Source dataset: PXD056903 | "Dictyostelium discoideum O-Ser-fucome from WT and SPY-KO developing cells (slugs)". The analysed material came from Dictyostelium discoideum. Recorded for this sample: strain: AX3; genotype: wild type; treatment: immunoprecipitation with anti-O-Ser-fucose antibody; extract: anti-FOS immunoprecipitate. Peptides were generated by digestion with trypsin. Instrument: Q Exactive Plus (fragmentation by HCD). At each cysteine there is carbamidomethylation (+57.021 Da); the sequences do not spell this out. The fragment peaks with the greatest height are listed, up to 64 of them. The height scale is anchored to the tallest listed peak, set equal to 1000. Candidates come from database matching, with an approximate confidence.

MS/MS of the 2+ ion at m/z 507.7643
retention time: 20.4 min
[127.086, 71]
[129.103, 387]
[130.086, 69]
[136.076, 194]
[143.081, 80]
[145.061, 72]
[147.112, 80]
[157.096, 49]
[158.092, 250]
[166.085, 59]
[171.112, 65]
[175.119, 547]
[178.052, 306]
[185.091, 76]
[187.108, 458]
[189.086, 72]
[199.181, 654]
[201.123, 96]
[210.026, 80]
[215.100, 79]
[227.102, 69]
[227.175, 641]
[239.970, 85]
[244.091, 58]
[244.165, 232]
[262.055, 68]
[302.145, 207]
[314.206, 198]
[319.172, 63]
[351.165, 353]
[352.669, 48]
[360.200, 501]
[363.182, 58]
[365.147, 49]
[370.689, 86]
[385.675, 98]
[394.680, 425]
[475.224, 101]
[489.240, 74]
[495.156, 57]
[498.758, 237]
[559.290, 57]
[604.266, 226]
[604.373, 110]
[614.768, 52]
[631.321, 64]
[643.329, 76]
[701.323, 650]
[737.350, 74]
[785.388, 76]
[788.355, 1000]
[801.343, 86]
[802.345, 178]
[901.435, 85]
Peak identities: 157.10 [int SP-CO] | 158.09 [y1-NH3] | 175.12 [y1] | 185.09 [int SP] | 199.18 [a2] | 201.12 [int LS] | 227.10 [int PE] | 227.18 [b2] | 314.21 [b3] | 351.17 [y6++] | 360.20 [y3] | 385.68 [y7-H2O++] | 394.68 [y7++] | 475.22 [y4] | 498.76 [p-H2O++] | 604.27 [y5] | 701.32 [y6] | 788.36 [y7] | 901.44 [y8]
Sequences that fit:
  LLSPEDGQR, firm
PTMs: none | Chemical formula: C42H71N13O16 | Monoisotopic mass: 1013.5142 Da | Error: -0.1 ppm | Explained intensity: 61% | Cleavages seen: 7 of 8 | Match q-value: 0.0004 | From protein: Uncharacterized protein (DDB_G0272140, Q86JL1) | Position in protein: 89-97 | Species: Dictyostelium discoideum | Neutral mass: 1013.514 Da | Order taken from the database: G7-Q8